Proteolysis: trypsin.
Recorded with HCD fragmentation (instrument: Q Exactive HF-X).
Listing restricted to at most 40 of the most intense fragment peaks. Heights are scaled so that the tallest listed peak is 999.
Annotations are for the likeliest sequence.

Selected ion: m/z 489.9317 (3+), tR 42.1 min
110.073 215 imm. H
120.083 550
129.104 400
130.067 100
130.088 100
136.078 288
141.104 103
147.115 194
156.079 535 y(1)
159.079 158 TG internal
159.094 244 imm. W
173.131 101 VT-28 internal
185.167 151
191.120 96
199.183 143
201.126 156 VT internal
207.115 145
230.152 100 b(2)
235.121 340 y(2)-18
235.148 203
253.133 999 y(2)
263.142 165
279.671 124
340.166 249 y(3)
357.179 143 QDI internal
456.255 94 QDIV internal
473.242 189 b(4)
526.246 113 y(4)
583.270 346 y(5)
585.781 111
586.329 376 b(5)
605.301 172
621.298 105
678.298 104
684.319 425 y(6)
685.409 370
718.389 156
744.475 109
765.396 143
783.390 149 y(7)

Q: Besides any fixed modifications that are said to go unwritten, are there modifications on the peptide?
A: No, nothing to report.

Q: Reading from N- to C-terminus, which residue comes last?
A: Histidine (H).

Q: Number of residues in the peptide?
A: 13 amino acid residues.

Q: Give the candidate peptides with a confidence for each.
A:
- TKQDIVVTGWSPH, 0.99